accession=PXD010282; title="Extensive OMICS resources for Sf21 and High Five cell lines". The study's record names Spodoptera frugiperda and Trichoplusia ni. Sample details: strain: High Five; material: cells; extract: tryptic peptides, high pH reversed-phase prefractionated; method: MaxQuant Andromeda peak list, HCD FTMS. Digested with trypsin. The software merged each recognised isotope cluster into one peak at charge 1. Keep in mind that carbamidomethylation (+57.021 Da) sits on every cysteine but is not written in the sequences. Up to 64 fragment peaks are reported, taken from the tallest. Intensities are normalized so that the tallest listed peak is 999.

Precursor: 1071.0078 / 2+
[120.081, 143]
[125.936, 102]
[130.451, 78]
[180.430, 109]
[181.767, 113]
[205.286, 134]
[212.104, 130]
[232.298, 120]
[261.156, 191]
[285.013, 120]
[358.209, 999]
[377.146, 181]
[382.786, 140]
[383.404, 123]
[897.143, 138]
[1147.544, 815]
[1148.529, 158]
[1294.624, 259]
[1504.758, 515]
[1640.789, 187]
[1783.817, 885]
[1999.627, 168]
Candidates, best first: {"(+42.01)-AGFGDFPGYNRPYALDPNK": 0.60, "none of these": 0.40}
Precursor neutral mass: 2140.001 Da
Ions assigned: 120.081 = immonium F; 212.104 = int. PN; 261.156 = y2; 358.209 = y3; 377.146 = int. GFGD; 1504.758 = y13; 1783.817 = b16